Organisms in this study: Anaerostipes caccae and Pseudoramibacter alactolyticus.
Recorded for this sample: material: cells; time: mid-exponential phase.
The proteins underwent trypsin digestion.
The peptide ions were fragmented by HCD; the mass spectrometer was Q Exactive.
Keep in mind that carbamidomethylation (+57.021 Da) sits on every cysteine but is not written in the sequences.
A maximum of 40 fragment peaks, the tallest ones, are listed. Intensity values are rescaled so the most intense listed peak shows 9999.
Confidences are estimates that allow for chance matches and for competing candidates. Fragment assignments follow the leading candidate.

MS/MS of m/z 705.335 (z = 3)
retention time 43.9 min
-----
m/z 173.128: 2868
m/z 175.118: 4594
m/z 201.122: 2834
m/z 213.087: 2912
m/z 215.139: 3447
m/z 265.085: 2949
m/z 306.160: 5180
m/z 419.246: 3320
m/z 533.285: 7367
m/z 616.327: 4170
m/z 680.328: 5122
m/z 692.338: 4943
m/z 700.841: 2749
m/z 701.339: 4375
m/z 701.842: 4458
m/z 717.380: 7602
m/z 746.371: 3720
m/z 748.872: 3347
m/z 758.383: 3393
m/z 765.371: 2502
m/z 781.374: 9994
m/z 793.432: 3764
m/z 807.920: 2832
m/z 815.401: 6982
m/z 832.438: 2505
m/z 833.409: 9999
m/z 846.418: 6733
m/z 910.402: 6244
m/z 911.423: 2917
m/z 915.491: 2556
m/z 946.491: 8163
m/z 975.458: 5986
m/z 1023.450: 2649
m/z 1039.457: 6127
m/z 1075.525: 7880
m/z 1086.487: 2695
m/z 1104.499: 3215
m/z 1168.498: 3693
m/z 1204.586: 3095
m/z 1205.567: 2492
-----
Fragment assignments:
m/z 175.118: y1+ +R
m/z 306.160: y2+ +M
m/z 419.246: y3+ +I
m/z 533.285: y4+ +N
m/z 680.328: y5+ +M[Oxidation]
m/z 781.374: y6+ +T
m/z 910.402: y7+ +E
m/z 1039.457: y8+ +E
m/z 1168.498: y9+ +E
m/z 746.371: b6+
m/z 833.409: b7+ +S
m/z 946.491: b8+ +L
m/z 1075.525: b9+ +E
m/z 1204.586: b10+ +E
m/z 616.327: y5-CH4SO+
m/z 846.418: y7-CH4SO+
m/z 975.458: y8-CH4SO+
m/z 1104.499: y9-CH4SO+
m/z 815.401: b7-H2O+
m/z 173.128: internal-SL-CO
m/z 201.122: internal-SL
Leading candidate: KPYLN[Deamidated]ESLEEETM[Oxidation]NIMR - fairly high, 90%
Modified residues: deamidation on N5 and oxidation on M13 | Formula: C89H144N22O33S2 | Calculated monoisotopic mass: 2112.9708 Da | Matched intensity: 64% | Bonds covered: 11 of 16 | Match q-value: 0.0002 | Precursor neutral mass: 2112.983 Da